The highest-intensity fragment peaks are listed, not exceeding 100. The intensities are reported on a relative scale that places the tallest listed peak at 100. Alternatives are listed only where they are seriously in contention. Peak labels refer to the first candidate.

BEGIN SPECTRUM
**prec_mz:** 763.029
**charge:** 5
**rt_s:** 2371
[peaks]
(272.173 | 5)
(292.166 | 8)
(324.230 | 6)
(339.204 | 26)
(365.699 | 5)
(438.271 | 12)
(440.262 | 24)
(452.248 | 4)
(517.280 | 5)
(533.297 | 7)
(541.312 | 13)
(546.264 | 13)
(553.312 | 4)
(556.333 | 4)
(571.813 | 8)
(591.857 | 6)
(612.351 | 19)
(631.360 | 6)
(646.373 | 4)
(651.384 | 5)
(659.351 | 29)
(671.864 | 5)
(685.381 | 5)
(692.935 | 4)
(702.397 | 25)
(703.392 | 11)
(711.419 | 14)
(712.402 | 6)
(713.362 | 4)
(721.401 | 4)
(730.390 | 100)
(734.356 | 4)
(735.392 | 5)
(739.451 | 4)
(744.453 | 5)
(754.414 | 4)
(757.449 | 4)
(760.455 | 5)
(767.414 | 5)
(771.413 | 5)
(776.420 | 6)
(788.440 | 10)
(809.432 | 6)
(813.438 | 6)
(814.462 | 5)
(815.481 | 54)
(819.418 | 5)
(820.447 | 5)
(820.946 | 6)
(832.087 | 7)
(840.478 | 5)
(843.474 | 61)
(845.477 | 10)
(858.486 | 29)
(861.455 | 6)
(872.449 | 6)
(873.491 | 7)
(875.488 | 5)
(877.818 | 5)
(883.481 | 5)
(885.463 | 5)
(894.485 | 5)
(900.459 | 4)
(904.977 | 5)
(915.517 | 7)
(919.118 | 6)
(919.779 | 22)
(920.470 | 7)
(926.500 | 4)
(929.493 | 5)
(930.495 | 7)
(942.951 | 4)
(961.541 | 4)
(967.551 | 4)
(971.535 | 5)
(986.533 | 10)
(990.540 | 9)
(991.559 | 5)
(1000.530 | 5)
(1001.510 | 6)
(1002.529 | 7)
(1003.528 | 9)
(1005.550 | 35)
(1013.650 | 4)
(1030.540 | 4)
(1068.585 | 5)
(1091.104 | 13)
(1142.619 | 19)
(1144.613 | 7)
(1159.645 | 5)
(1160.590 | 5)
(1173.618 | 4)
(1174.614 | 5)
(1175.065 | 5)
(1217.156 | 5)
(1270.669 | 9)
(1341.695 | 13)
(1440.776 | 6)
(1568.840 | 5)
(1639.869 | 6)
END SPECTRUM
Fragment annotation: y2 = 272.173, y4 = 440.262, y5 = 541.312, y6 = 612.351, y7 = 711.419, y8 = 858.486, y9 = 1005.550, y10 = 1142.619, y10++ = 571.813, y11 = 1270.669, y12 = 1341.695, y13 = 1440.776, y14 = 1568.840, y15 = 1639.869, y15++ = 820.447, y17++ = 929.493, y20++ = 1091.104, y21++ = 1159.645, b4 = 546.264, b5 = 659.351, b6 = 730.390, b6++ = 365.699, b7 = 843.474, b9 = 1068.585, y8-H2O = 840.478, y14-NH3++ = 776.420, y16-NH3++ = 885.463, b6-NH3 = 713.362, a5 = 631.360, a6 = 702.397, a7 = 815.481, internal-PLL = 324.230, internal-IPQ = 339.204, internal-PQIV = 438.271, internal-PQIVVN = 651.384, y15++ isotope = 820.946
Leading candidate: RYPELAIPQIVVNHPLLAFAQVAQHFFVATPAPR 99%
Mods: none
Molecular formula: C181H276N48O43
Matched intensity: 62%
Backbone bonds with an ion: 21 of 33
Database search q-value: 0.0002
Protein: UDP-3-O-acylglucosamine N-acyltransferase (lpxD, A0A0K2GBE5)
Position in protein: 70-103
Protein's organism: Nitrospira moscoviensis
Precursor neutral mass: 3810.109 Da

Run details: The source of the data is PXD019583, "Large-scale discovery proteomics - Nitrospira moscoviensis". Sample source (organism): Nitrospira moscoviensis. Conditions of this sample: strain: M-1; genome: NZ_CP011801.1; material: cells; medium: NOB mineral salts medium with nitrite; setting: membrane bioreactor, steady state; extract: membrane protein fraction (DDM solubilised). Digestion was done with trypsin. Instrument used: Q Exactive.